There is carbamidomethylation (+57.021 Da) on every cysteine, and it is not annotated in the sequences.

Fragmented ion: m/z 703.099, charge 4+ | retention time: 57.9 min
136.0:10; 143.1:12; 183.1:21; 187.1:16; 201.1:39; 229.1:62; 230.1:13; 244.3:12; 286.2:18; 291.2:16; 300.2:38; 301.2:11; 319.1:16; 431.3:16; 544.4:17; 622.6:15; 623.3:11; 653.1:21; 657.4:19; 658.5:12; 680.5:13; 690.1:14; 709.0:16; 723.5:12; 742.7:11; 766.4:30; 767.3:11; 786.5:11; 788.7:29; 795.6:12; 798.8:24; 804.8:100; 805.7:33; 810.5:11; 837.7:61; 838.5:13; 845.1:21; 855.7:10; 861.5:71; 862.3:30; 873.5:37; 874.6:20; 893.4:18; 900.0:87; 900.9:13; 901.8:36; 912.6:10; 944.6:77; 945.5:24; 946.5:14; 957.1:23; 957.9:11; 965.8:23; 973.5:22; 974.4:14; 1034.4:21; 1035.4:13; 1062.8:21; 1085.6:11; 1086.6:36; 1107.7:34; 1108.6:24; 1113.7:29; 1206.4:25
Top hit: LDAVDATGHQLISEDHYASELIQQR, near certain, 99%
Share of listed intensity explained: 59%
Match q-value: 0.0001
Protein: Spectrin alpha chain (A0A913XIN2)
Taxon: Exaiptasia diaphana
Observed mass: 2808.367 Da
Stretches of unproven order: L1-D2, S13-E14, D15-H16, Q23-R25
Peak labels: 136.0 imm. Y; 201.1 a2; 229.1 b2; 286.2 y2-NH3; 300.2 b3; 431.3 y3; 544.4 y4; 657.4 y5; 680.5 y11^2+; 709.0 y18^3+; 742.7 y19^3+; 766.4 y20^3+; 786.5 y6; 788.7 y13^2+; 804.8 y21^3+; 837.7 y22^3+; 845.1 y14^2+; 861.5 y23^3+; 873.5 y7; 874.6 y7 isotope; 901.8 y15^2+; 944.6 y8; 945.5 y8 isotope; 965.8 y16^2+; 1034.4 y17^2+; 1062.8 y18^2+; 1107.7 y9; 1108.6 y9 isotope; 1206.4 y21^2+

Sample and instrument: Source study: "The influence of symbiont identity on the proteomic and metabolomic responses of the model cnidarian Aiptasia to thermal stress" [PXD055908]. Derived from Exaiptasia diaphana. Conditions of this sample: material: host tissue fraction (symbionts removed). The protein sample was treated with trypsin for digestion. Peptides were fragmented with HCD and the spectra were recorded on Orbitrap Fusion Lumos. Fragment tolerance: 0.5 m/z.